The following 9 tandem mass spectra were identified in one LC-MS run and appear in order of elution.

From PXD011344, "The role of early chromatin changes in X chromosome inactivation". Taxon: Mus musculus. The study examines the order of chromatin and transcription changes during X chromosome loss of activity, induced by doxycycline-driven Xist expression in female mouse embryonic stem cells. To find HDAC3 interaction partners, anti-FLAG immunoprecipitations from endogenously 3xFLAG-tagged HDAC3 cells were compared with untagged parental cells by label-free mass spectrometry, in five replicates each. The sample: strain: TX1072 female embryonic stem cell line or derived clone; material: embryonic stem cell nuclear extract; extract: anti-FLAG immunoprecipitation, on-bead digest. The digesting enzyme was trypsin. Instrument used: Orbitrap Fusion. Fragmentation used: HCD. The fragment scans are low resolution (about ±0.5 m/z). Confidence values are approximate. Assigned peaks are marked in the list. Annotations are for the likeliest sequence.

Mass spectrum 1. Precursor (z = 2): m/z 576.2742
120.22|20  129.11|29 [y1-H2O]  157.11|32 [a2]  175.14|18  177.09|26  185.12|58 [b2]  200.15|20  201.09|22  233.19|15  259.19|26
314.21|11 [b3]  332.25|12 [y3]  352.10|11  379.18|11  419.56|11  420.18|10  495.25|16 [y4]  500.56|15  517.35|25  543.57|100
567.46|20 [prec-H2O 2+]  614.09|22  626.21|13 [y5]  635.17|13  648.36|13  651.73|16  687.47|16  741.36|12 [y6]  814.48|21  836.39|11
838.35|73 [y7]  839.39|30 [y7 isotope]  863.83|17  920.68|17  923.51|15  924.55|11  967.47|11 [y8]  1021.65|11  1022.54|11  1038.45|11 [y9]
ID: LAEPDMYQGK [0.99]

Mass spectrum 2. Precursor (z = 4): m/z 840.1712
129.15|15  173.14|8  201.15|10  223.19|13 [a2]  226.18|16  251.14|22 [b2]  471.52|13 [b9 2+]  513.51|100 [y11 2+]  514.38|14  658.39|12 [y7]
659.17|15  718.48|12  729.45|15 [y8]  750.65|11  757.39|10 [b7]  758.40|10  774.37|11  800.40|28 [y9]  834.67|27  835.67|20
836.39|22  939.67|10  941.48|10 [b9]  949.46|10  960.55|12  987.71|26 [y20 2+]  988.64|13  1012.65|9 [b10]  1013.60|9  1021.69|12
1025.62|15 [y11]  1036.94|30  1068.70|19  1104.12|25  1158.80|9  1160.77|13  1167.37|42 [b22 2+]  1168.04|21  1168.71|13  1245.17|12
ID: HLATGNYLAAEENPSYKGDVSDPKAAGLGAQGR [0.90]

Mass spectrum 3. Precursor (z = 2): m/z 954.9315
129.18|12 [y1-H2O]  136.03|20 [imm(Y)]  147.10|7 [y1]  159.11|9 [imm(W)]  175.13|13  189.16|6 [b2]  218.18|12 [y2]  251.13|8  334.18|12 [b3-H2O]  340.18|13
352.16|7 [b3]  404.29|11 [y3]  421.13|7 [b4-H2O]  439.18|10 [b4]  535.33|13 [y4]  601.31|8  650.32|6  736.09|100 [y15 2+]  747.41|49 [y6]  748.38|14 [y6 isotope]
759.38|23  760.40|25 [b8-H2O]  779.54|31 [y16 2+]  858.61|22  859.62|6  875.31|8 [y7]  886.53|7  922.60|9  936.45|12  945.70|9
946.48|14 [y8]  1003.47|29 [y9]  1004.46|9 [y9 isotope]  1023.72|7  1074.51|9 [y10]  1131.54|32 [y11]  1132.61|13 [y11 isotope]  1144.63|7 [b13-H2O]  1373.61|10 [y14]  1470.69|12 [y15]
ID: TSYSPGGQGAGAQPDMWAK [0.99]

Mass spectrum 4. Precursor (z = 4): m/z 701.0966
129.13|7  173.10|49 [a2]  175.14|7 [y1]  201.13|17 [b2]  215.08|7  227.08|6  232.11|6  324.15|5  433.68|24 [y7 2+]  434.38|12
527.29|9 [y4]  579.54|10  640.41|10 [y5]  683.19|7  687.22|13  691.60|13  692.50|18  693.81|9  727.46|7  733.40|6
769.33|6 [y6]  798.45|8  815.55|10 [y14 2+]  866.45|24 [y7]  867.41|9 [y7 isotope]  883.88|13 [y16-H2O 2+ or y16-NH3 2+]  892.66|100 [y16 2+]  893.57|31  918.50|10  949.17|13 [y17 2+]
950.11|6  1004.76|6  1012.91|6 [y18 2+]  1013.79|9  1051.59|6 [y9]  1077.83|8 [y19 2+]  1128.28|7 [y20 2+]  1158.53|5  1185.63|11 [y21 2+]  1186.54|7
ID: TVCQDTEQLPGPRPIDGQPELSQHR [0.99]

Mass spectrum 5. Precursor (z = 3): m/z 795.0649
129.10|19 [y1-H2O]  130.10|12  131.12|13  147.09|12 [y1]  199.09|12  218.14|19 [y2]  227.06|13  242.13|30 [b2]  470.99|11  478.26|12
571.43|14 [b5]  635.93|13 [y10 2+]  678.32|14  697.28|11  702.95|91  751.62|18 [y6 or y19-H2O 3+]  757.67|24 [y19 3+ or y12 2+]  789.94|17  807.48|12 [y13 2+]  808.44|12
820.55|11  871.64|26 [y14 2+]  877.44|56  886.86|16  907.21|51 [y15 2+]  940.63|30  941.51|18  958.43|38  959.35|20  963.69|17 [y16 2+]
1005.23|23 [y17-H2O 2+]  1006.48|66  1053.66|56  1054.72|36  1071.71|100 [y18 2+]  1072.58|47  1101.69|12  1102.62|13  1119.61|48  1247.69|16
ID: LQDTIAKVEDEYRAFQEEAK [0.99]

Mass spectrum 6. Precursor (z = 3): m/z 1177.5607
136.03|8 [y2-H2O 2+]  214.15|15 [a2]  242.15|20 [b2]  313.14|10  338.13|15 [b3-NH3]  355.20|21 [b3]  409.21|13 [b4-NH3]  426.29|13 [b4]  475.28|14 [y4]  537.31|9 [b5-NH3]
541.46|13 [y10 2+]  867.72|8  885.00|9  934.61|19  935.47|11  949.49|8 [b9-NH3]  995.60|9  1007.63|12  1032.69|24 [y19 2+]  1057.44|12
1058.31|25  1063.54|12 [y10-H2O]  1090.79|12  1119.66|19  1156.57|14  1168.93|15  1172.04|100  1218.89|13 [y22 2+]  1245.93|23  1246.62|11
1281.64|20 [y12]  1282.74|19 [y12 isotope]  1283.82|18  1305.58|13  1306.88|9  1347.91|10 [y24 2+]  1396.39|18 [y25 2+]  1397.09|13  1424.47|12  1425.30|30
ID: QLLAQEGPEQEEDAEELRALPCPPPSLDGENR [0.90]

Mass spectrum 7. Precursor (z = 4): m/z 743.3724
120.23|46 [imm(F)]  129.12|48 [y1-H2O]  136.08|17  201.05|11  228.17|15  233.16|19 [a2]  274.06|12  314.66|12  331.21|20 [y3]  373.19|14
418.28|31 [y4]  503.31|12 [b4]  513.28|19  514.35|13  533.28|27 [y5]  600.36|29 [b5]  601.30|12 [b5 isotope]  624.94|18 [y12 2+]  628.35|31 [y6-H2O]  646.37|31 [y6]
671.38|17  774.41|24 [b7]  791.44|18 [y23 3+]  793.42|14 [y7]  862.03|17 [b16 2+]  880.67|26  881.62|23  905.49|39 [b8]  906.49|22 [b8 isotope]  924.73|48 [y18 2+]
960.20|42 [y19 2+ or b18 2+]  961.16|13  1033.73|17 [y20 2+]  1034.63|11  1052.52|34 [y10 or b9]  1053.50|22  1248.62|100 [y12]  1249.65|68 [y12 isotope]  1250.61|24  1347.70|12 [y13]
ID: LFKNPCAMFASGEVKVPVGDSFLDSPSK [0.99]

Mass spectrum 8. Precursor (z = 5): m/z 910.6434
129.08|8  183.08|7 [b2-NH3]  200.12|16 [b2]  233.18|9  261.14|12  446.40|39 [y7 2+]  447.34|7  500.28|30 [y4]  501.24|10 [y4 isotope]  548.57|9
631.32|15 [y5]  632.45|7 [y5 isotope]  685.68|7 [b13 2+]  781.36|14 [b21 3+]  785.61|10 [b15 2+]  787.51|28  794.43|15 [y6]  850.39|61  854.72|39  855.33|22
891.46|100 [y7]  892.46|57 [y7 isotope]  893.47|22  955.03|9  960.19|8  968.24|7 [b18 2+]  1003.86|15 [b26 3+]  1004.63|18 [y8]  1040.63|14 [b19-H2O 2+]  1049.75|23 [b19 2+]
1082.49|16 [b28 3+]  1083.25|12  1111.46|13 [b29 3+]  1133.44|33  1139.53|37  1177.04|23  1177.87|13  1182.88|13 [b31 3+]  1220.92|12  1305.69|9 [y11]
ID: AQLDNKTDSTGTHSLYTTYKDFELMFHVSTLLPYMPNNR [0.90]

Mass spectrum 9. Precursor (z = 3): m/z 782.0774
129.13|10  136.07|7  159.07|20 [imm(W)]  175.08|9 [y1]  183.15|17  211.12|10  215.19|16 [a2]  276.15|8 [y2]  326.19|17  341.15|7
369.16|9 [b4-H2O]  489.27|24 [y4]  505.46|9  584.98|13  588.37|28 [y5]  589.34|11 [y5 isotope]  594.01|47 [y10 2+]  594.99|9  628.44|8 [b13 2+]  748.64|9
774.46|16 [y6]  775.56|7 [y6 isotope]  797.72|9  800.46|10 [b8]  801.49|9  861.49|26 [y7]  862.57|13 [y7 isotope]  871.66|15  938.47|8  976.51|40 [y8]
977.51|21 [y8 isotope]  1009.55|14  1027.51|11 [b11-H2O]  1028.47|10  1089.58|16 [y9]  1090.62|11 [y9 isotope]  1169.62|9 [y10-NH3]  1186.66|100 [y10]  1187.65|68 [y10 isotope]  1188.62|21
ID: ELGSSVNLGTSLPLDSWVNVTR [0.90]